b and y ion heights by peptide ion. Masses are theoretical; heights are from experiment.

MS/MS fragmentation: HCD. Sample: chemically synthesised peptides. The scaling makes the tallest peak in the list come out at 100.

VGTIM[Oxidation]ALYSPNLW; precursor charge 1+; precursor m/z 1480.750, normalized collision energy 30
157.10,4 [b2]
205.10,4 [y1]
258.14,14 [b3]
318.18,15 [y2]
371.23,9 [b4]
432.22,5 [y3]
518.26,25 [b5]
529.28,100 [y4]
589.30,66 [b6]
616.31,41 [y5]
702.39,58 [b7]
779.37,7 [y6]
865.45,23 [b8]
952.48,16 [b9]
1163.58,7 [b11]
1276.66,10 [b12]

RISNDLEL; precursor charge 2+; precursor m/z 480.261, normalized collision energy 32
132.10,21 [y1]
261.14,1 [y2]
270.19,2 [b2]
293.65,2 [b5 2+]
357.22,1 [b3]
471.27,7 [b4]
586.29,100 [b5]
699.38,30 [b6]
828.42,32 [b7]

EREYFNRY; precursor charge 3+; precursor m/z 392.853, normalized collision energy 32
182.08,5 [y1]
286.15,12 [b2]
338.18,12 [y2]
415.19,37 [b3]
452.23,100 [y3]
498.24,1 [b7 2+]
524.25,3 [y7 2+]
578.26,36 [b4]
599.29,44 [y4]
725.33,2 [b5]
762.36,2 [y5]

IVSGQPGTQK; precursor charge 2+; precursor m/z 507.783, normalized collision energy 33
147.11,6 [y1]
213.16,26 [b2]
275.17,5 [y2]
300.19,2 [b3]
376.22,6 [y3]
433.24,3 [y4]
485.27,1 [b5]
530.29,99 [y5]
658.35,2 [y6]
715.37,9 [y7]
802.41,100 [y8]
901.47,16 [y9]

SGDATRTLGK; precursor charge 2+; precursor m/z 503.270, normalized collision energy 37
145.06,98 [b2]
147.11,94 [y1]
204.13,95 [y2]
260.09,100 [b3]
317.22,14 [y3]
331.12,8 [b4]
338.21,7 [y6 2+]
373.73,46 [y7 2+]
418.27,7 [y4]
431.24,29 [y8 2+]
459.75,43 [y9 2+]
588.27,19 [b6]
675.41,70 [y6]
689.32,34 [b7]
746.45,93 [y7]
802.41,37 [b8]
859.43,41 [b9]
861.48,62 [y8]
918.50,46 [y9]

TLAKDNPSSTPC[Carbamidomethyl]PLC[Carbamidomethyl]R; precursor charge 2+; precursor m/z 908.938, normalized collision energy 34
175.12,22 [y1]
215.14,30 [b2]
286.18,7 [b3]
335.15,9 [y2]
414.27,5 [b4]
529.30,14 [b5]
545.29,25 [y4]
643.34,15 [b6]
766.35,16 [y13 2+]
801.87,7 [y14 2+]
802.37,64 [y6]
903.42,12 [y7]
990.45,15 [y8]
1077.48,19 [y9]
1174.53,100 [y10]
1288.58,37 [y11]
1403.60,35 [y12]

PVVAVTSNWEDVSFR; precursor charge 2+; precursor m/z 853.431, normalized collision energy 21
197.13,38 [b2]
296.20,38 [b3]
367.23,75 [b4]
409.22,50 [y3]
466.30,75 [b5]
567.35,38 [b6]
623.31,12 [y5]
752.36,12 [y6]
755.37,25 [y13 2+]
938.44,25 [y7]
1052.48,25 [y8]
1139.51,50 [y9]
1240.56,100 [y10]
1297.64,25 [b12]
1339.63,25 [y11]
1410.66,25 [y12]
1509.73,12 [y13]

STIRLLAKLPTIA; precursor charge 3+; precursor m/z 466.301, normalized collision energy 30
189.09,20 [b2]
203.14,32 [y2]
229.64,3 [b4 2+]
401.24,17 [y4]
442.29,7 [b8 2+]
458.27,15 [b4]
498.83,62 [b9 2+]
548.37,7 [y10 2+]
571.36,23 [b5]
597.88,100 [b11 2+]
604.91,40 [y11 2+]
642.42,5 [y6]
654.42,12 [b12 2+]
655.43,11 [y12 2+]
684.44,37 [b6]
713.46,9 [y7]
755.48,61 [b7]
883.57,37 [b8]
996.66,37 [b9]

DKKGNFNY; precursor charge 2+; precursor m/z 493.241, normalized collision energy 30
182.08,100 [y1]
244.13,16 [b2]
296.12,34 [y2]
345.68,19 [b6 2+]
371.68,33 [y6 2+]
372.22,7 [b3]
402.70,58 [b7 2+]
429.25,7 [b4]
435.73,42 [y7 2+]
443.19,6 [y3]
543.29,23 [b5]
690.36,57 [b6]
742.35,49 [y6]
804.40,55 [b7]

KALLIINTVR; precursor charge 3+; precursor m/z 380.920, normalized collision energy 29
175.12,31 [y1]
200.14,5 [b2]
274.19,8 [y2]
313.22,18 [b3]
375.24,25 [y3]
426.31,59 [b4]
489.28,100 [y4]
539.39,57 [b5]
602.36,30 [y5]
652.48,2 [b6]

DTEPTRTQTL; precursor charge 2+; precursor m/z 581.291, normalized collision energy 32
132.10,5 [y1]
217.08,12 [b2]
233.15,10 [y2]
346.12,2 [b3]
408.73,16 [y7 2+]
618.36,3 [y5]
700.33,2 [b6]
719.40,7 [y6]
801.37,2 [b7]
816.46,100 [y7]
929.43,9 [b8]
945.50,13 [y8]
1030.48,2 [b9]